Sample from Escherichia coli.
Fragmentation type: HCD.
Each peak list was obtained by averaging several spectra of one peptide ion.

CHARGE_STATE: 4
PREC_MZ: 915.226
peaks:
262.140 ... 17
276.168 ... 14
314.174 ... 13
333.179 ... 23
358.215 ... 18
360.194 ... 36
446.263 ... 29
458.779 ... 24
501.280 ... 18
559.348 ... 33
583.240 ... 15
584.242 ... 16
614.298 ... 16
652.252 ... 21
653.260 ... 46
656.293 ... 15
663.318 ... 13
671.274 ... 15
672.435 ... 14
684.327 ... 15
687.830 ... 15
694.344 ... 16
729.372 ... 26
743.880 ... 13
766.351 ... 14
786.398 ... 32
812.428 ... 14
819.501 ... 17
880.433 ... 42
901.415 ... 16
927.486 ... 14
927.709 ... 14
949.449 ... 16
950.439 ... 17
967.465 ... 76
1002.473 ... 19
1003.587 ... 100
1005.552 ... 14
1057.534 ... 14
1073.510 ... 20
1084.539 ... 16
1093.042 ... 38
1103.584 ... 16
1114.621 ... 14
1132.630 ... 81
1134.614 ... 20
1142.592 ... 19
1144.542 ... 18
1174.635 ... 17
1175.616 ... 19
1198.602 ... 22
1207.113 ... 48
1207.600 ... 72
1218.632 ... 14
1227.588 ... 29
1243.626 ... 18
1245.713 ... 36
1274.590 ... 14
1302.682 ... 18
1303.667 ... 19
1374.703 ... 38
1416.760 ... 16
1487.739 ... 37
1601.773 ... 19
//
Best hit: QFDRGYLSPYFINKPETGAVELESPFILLADK
Match confidence: 0.99
Next best: none in contention
PTMs: none; Monoisotopic mass: 3656.8767 Da; Backbone bonds with an ion: 19 of 31; Order not fixed by the main ion series: Q1-L7, P9-Y10, K14-G18, D31-K32
Explained peaks:
262.140	y(2)
333.179	y(3)
358.215	int(PFI)
446.263	y(4)
458.779	y(8)^2
559.348	y(5)
614.298	b(10)^2
672.435	y(6)
687.830	b(11)^2
819.501	y(7)
880.433	b(7)
949.449	b(8)-H2O
950.439	b(8)-NH3
967.465	b(8)
1003.587	y(9)
1057.534	b(18)^2
1084.539	b(19)-NH3^2
1093.042	b(19)^2
1114.621	y(10)-H2O
1132.630	y(10)
1142.592	b(20)^2
1198.602	b(21)-NH3^2
1207.113	b(21)^2
1207.600	b(21)^2 iso1
1227.588	b(10)
1245.713	y(11)
1487.739	b(12)
1601.773	b(13)